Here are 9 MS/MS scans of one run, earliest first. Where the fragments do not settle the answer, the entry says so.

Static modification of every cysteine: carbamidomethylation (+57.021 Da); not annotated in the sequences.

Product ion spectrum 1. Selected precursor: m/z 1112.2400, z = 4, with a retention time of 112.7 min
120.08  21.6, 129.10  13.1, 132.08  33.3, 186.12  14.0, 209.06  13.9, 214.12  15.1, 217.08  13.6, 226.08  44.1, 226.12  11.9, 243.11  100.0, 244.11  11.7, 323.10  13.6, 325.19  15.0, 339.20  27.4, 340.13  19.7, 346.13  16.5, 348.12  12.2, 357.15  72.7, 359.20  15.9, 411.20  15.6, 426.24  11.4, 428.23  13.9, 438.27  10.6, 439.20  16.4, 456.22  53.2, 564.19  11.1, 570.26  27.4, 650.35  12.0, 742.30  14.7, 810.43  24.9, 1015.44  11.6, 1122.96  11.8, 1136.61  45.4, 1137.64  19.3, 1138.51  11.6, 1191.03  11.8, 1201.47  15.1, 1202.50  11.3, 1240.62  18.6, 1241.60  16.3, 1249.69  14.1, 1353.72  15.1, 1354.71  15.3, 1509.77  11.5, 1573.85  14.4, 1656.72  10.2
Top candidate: NQNVSMESEIYDTPEN(deam)IVHGSGTQLFDHVADCLGDFM(ox)EK at M+2, probability 30%; else NQNVSMESEIYDTPENIVHGSGTQLFDHVADCLGDFM(ox)EK at M+3, probability 20%; else NQNVSMESEIYDTPENIVHGSGTQ(deam)LFDHVADCLGDFM(ox)EK at M+2, probability 5%; else none of these, probability 45%
A deamidated peptide is hard to tell from a heavier isotope of the unmodified one.
Labelled peaks for the leading candidate:
243.11: b2
357.15: b3
456.22: b4
226.08: b2-NH3
570.26: y4
120.08: imm. F
340.13: b3-NH3
439.20: b4-NH3
1201.47: y10
214.12: internal NV
742.30: y6
186.12: internal NV-CO
217.08: internal ES
129.10: y1-H2O
348.12: internal SME
1015.44: y8
1656.72: y29++

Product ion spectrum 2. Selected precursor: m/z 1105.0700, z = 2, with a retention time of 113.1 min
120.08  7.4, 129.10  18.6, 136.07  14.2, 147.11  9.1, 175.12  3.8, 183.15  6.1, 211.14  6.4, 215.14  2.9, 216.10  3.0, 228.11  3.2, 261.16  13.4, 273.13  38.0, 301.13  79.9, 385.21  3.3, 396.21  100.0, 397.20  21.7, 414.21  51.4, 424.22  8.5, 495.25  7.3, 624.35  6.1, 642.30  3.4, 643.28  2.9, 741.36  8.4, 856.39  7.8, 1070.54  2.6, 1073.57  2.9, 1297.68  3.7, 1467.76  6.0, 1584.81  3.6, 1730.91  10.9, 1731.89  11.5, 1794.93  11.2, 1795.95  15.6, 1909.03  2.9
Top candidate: HYLPLSSILNTLDVM(ox)AYNK at M+1, probability 99%
Modifications: oxidation on M15; Chemical formula: C100H158N24O30S; Share of listed intensity explained: 86%; Cleavages seen: 11 of 18; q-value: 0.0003
Labelled peaks:
396.21: b3-H2O
301.13: b2
414.21: b3
273.13: a2
129.10: y1-H2O
1795.95: y16 isotope
136.07: imm. Y
261.16: y2
1794.93: y16
147.11: y1
424.22: y3
741.36: y6
856.39: y7
495.25: y4
211.14: internal LP
624.35: b5
183.15: internal LP-CO
1467.76: b13
1584.81: y14
642.30: y5
385.21: internal PLSS
216.10: internal NT
215.14: internal TL
1070.54: y9

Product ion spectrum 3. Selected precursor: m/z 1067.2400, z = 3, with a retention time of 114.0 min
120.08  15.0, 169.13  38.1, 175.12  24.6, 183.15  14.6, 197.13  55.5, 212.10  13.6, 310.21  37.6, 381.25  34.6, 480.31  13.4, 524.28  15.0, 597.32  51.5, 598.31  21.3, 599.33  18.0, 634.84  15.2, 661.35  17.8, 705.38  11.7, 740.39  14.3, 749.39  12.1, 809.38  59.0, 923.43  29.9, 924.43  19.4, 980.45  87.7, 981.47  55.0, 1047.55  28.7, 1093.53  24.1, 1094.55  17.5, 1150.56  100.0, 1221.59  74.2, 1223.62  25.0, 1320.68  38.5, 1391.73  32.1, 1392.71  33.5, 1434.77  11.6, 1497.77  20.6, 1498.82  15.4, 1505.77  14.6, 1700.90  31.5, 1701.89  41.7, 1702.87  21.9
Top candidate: M(ox)KYPHLVAGALAASAPVIAVAGLGNPDQFFR at M+2, probability 70%; else MKYP(ox)HLVAGALAASAPVIAVAGLGNPDQFFR at M+2, probability 15%
The doubt is over which residue is modified.
Labelled peaks for the leading candidate:
1150.56: y10
980.45: y8
1221.59: y11
809.38: y6
197.13: internal PV
597.32: y4
1701.89: y16 isotope
1320.68: y12
169.13: internal PV-CO
310.21: internal PVI
1391.73: y13
1700.90: y16
923.43: y7
175.12: y1
1093.53: y9
1497.77: b15
599.33: b11++
661.35: b13-H2O++
634.84: b12++
120.08: imm. F
740.39: b15-H2O++
212.10: internal NP
480.31: internal PVIAV
749.39: b15++

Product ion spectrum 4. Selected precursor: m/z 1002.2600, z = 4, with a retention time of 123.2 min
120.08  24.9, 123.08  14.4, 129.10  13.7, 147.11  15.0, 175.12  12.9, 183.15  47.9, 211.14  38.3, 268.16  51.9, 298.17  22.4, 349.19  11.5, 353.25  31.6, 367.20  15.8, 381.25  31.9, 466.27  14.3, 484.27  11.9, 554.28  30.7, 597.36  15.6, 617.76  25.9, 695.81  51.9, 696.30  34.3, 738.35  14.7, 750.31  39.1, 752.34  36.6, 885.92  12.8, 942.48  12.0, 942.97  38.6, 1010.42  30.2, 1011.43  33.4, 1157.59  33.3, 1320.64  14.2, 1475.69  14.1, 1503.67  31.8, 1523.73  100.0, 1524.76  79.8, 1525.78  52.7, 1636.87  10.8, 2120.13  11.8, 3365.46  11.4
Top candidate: YRGDEEPYHSVGLPIGLPLSSVIPYTHFDVQFLEK at M+3, probability 85%; else none of these, probability 15%
Modifications: none; Chemical formula: C187H276N44O54; Share of listed intensity explained: 57%; Cleavages seen: 9 of 34; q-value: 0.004
Labelled peaks:
1523.73: y12
268.16: internal GLP
695.81: b12++
750.31: b6
942.97: b17++ isotope
752.34: b13++
1011.43: b8 isotope
381.25: internal GLPI
1503.67: b13
1010.42: b8
617.76: b10++
120.08: imm. F
298.17: internal PLS
597.36: internal PLSSVI
147.11: y1
1475.69: a13
129.10: y1-H2O
885.92: b16++
942.48: b17++
484.27: internal PLSSV
2120.13: y18

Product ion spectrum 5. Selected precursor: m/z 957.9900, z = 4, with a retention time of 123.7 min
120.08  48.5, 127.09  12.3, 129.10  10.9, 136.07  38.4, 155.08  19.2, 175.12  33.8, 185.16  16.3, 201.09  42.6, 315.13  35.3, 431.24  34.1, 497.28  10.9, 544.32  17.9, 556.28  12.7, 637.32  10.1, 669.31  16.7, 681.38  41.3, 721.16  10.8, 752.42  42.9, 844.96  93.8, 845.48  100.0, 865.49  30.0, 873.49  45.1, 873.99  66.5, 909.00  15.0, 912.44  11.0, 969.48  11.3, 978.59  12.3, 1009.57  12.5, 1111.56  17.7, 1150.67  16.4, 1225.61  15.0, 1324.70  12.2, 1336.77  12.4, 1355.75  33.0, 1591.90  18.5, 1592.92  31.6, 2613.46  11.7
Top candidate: AENPLGSASAAAALVVDSDAEAAGPPGTSVATLLAHLQQR at M+2, probability 90%
Modifications: none; Chemical formula: C163H268N48O58; Share of listed intensity explained: 62%; Cleavages seen: 18 of 39; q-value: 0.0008
Labelled peaks:
844.96: y16++
873.99: y17++ isotope
873.49: y17++
752.42: y6
201.09: b2
681.38: y5
315.13: b3
431.24: y3
175.12: y1
865.49: y7
155.08: internal GP
1591.90: y15
544.32: y4
1111.56: b13
669.31: b7
1150.67: y10
909.00: y18++
1336.77: y12
978.59: y8
127.09: internal GP-CO
969.48: b11

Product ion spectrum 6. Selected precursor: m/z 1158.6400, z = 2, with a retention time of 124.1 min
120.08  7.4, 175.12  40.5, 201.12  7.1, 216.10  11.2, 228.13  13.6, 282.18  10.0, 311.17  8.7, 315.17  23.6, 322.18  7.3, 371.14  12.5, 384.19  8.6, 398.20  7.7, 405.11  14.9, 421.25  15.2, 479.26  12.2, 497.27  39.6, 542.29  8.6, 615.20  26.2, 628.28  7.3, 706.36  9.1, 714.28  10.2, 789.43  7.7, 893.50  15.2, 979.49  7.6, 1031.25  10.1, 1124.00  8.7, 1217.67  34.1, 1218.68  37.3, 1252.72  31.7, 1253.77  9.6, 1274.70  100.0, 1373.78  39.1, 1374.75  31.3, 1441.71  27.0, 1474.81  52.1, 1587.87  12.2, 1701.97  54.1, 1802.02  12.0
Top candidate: VSINTVNLTVGPQVMEVIVFR at M+1, probability 85%; else VSINTVN(deam)LTVGPQVMEVIVFR, probability 15%
A deamidated peptide is hard to tell from a heavier isotope of the unmodified one.
Modifications: none; Chemical formula: C104H175N27O30S; Share of listed intensity explained: 64%; Cleavages seen: 10 of 20; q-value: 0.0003
Labelled peaks for the leading candidate:
1274.70: y11
1701.97: y15
1474.81: y13
175.12: y1
497.27: b5-H2O
1373.78: y12
1218.68: y10 isotope
1217.67: y10
315.17: internal SIN
893.50: y7
421.25: y3
1587.87: y14
216.10: internal NT
282.18: b3-H2O
120.08: imm. F
322.18: y2
201.12: internal SI

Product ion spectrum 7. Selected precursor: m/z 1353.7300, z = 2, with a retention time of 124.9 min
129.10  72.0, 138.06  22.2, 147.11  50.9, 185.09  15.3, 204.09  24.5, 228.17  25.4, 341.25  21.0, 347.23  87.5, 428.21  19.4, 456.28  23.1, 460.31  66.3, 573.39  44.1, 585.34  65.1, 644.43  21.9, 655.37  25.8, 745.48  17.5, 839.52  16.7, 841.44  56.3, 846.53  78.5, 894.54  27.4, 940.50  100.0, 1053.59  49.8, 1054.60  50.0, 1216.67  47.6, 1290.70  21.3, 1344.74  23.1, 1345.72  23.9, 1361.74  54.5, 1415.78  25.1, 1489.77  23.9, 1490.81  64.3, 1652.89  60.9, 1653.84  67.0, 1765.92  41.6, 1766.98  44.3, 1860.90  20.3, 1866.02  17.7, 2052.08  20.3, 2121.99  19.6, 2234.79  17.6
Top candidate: VKLDQAGEVLYQACNAVTTAILTVK at M+1, probability 65%; else VKLDQAGEVLYQ(deam)ACNAVTTAILTVK, probability 30%
A deamidated peptide is hard to tell from a heavier isotope of the unmodified one.
Labelled peaks for the leading candidate:
940.50: b9
347.23: y3
846.53: y8
129.10: y1-H2O
460.31: y4
1652.89: y15
841.44: b8
1361.74: y13
147.11: y1
1054.60: b10 isotope
1053.59: b10
1216.67: b11
573.39: y5
1765.92: y16
655.37: b6
228.17: b2
456.28: b4
1344.74: b12
644.43: y6
1290.70: y12
341.25: b3
428.21: internal LDQA
745.48: y7

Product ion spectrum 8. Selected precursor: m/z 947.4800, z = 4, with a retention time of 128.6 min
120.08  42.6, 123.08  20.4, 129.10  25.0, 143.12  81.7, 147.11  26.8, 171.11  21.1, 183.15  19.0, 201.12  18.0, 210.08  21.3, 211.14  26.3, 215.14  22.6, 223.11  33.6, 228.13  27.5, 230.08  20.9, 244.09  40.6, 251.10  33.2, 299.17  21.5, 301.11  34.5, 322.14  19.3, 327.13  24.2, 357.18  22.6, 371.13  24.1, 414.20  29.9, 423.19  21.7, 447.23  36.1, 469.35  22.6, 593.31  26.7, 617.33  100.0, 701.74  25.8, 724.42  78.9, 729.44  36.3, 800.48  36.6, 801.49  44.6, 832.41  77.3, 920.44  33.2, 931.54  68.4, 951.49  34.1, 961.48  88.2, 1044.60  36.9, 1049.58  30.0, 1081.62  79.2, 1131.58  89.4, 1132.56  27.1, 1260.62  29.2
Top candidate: GLQDAGQGAPAHAGLAELGHM(ox)LAQTLQGLESQGINTGR at M+3, probability 40%; else GLQDAGQGAP(ox)AHAGLAELGHMLAQTLQGLESQGINTGR at M+3, probability 10%; else GLQDAGQGAPAHAGLAELGHM(ox)LAQTLQ(deam)GLESQGINTGR at M+2, probability 5%; else none of these, probability 45%
Labelled peaks for the leading candidate:
617.33: y6
1131.58: y11
961.48: y9
143.12: a2
832.41: y8
244.09: internal DAG
447.23: y4
414.20: b4
357.18: internal LQD
299.17: b3
171.11: b2

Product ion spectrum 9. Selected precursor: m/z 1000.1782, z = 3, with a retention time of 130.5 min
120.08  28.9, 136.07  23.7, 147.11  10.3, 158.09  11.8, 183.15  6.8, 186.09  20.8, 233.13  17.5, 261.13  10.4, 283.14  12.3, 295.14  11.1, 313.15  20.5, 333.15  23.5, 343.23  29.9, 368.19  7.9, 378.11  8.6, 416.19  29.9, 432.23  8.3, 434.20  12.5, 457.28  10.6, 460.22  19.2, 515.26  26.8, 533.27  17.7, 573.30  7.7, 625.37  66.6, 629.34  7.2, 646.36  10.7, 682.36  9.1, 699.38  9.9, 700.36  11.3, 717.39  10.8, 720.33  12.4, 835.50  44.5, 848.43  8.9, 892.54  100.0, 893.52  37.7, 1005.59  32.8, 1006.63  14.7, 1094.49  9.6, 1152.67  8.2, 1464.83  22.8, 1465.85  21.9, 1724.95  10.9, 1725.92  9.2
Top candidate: NAFTVLAMMDYP(ox)YPTNFLGPLPANPVK at M+1, probability 55%; else NAFTVLAMM(ox)DYPYPTNFLGPLPANPVK at M+1, probability 30%; else none of these, probability 15%
The doubt is over which residue is modified.
Labelled peaks for the leading candidate:
892.54: y9
625.37: y6
835.50: y8
1005.59: y10
416.19: b4-H2O
343.23: y3
120.08: imm. F
515.26: b5-H2O
136.07: imm. Y
333.15: b3
1464.83: y14
186.09: b2
313.15: internal PTN
460.22: internal PTNF
533.27: b5
434.20: b4
158.09: a2
700.36: b7-NH3
295.14: internal PTN-H2O
717.39: b7
646.36: b6
457.28: y4
147.11: y1
699.38: b7-H2O
1094.49: b10
848.43: b8
378.11: internal MMD
432.23: internal NFLG
1152.67: y11
573.30: internal PTNFL
629.34: b6-NH3

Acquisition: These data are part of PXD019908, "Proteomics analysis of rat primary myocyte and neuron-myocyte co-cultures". In terms of species, the sample is from Rattus norvegicus. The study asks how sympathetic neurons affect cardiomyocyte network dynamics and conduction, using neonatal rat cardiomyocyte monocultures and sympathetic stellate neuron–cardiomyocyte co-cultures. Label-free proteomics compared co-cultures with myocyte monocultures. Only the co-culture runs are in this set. The digesting enzyme was trypsin. Tandem mass spectra were obtained on Q Exactive.